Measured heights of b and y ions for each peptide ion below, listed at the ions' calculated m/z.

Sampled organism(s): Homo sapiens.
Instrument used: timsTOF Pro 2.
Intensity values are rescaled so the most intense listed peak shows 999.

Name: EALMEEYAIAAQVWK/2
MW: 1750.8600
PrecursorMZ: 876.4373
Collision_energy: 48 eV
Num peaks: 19
314.171 999 b3
333.192 537 y2
432.261 516 y3
445.212 563 b4
560.319 617 y4
574.254 309 b5
631.356 784 y5
702.393 436 y6
703.297 442 b6
815.477 369 y7
866.360 630 b7
886.515 362 y8
937.397 154 b8
1049.578 335 y9
1050.481 282 b9
1121.518 121 b10
1178.620 845 y10
1307.663 503 y11
1438.703 241 y12

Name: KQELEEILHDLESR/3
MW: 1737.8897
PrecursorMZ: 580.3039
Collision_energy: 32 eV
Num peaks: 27
262.151 365 y2
378.685 668 y6 2+
379.190 629 b6 2+
386.203 275 b3
391.194 196 y3
435.227 797 y7 2+
491.769 505 y8 2+
499.287 477 b4
504.278 982 y4
556.291 550 y9 2+
618.317 455 b10 2+
619.305 802 y5
620.812 443 y10 2+
628.330 314 b5
677.354 415 y11 2+
739.380 281 b12 2+
741.875 623 y12 2+
756.363 999 y6
757.373 292 b6
805.905 443 y13 2+
869.448 455 y7
870.457 544 b7
982.532 258 y8
983.541 275 b8
1111.574 163 y9
1240.617 404 y10
1353.701 517 y11

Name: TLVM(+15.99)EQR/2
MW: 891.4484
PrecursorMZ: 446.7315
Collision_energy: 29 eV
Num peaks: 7
303.178 478 y2
314.207 999 b3
432.220 439 y3
579.255 604 y4
590.285 285 b5
678.324 307 y5
791.408 126 y6

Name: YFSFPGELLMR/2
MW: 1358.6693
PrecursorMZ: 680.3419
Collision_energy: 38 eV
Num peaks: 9
311.139 999 b2
398.171 756 b3
419.243 198 y3
532.328 648 y4
661.370 423 y5
718.392 558 y6
815.444 774 y7
962.513 513 y8
1049.545 756 y9

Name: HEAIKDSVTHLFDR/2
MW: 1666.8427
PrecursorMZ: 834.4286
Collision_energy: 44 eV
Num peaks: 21
267.109 993 b2
338.146 455 b3
437.214 365 y3
451.230 999 b4
550.298 391 y4
579.325 813 b5
687.357 391 y5
694.352 544 b6
781.384 429 b7
788.405 320 y6
880.452 378 b8
887.473 365 y7
974.505 468 y8
981.500 461 b9
1089.532 468 y9
1217.627 263 y10
1231.643 218 b11
1330.711 532 y11
1401.749 179 y12
1493.738 256 b13
1530.791 154 y13

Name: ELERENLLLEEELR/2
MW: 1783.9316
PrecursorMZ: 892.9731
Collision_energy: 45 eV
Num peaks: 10
417.246 555 y3
546.288 971 y4
675.331 902 y5
788.415 943 y6
884.447 999 b7
901.499 888 y7
1128.626 833 y9
1239.658 430 b10
1257.668 721 y10
1610.827 319 b13

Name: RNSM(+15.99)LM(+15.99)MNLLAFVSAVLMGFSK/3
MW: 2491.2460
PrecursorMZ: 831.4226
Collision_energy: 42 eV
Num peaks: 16
448.693 658 b7 2+
505.714 683 b8 2+
562.256 999 b9 2+
569.275 322 y5
618.799 735 b10 2+
654.317 451 b11 2+
682.359 367 y6
781.428 219 y7
852.465 406 y8
939.497 271 y9
1010.422 161 b8
1038.565 251 y10
1111.558 232 y20 2+
1123.506 180 b9
1256.671 412 y12
1596.882 239 y15

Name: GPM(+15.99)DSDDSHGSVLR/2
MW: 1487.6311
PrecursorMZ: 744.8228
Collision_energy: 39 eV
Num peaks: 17
387.271 403 y3
417.144 314 b4
531.325 730 y5
619.203 397 b6
668.384 403 y6
734.230 333 b7
755.416 365 y7
870.443 397 y8
958.321 320 b9
985.470 442 y9
1015.342 256 b10
1072.502 999 y10
1102.374 282 b11
1187.529 154 y11
1201.443 391 b12
1314.527 263 b13
1334.564 147 y12

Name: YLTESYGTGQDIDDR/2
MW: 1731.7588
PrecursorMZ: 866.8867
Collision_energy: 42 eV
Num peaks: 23
277.155 450 b2
290.146 409 y2
378.202 331 b3
405.173 595 y3
507.245 424 b4
518.257 310 y4
594.277 243 b5
633.284 342 y5
757.340 694 b6
761.342 378 y6
814.362 52 b7
818.364 818 y7
915.409 186 b8
919.412 497 y8
972.431 129 b9
976.433 999 y9
1100.490 119 b10
1139.496 368 y10
1215.516 274 b11
1226.528 238 y11
1355.571 575 y12
1456.619 47 y13
1558.654 176 b14

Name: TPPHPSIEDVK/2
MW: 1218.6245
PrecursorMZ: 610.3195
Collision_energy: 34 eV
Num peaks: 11
246.181 548 y2
361.208 274 y3
433.219 496 b4
603.335 370 y5
690.367 621 y6
730.388 422 b7
787.420 688 y7
924.479 377 y8
974.458 296 b9
1021.531 429 y9
1118.584 999 y10

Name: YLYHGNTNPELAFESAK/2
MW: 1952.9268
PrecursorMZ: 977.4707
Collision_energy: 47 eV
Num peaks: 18
305.182 999 y3
440.218 358 b3
577.277 434 b4
581.293 503 y5
634.298 455 b5
652.330 124 y6
748.341 289 b6
765.414 262 y7
849.389 262 b7
963.432 344 b8
991.509 152 y9
1060.485 69 b9
1189.527 407 b10
1206.600 523 y11
1302.611 448 b11
1320.643 310 y12
1373.648 544 b12
1377.664 269 y13

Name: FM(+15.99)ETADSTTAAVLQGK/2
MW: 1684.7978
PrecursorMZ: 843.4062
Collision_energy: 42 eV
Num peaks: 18
295.111 384 b2
332.193 456 y3
424.154 528 b3
445.277 521 y4
525.201 369 b4
544.345 470 y5
615.382 449 y6
686.420 565 y7
711.265 405 b6
787.467 384 y8
798.297 492 b7
888.515 999 y9
975.547 442 y10
1090.574 492 y11
1161.611 362 y12
1241.535 210 b12
1262.659 65 y13
1391.701 470 y14

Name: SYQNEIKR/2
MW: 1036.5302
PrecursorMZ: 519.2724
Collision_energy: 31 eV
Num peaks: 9
303.214 679 y2
379.161 395 b3
416.298 247 y3
493.204 413 b4
545.341 863 y4
622.247 426 b5
659.383 647 y5
787.442 999 y6
950.505 426 y7

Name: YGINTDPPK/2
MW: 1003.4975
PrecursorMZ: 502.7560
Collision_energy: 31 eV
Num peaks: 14
221.092 827 b2
244.166 362 y2
334.176 214 b3
341.218 864 y3
448.219 353 b4
456.245 246 y4
549.267 125 b5
557.293 223 y5
664.294 543 b6
671.336 390 y6
761.346 242 b7
784.420 460 y7
841.441 999 y8
858.399 46 b8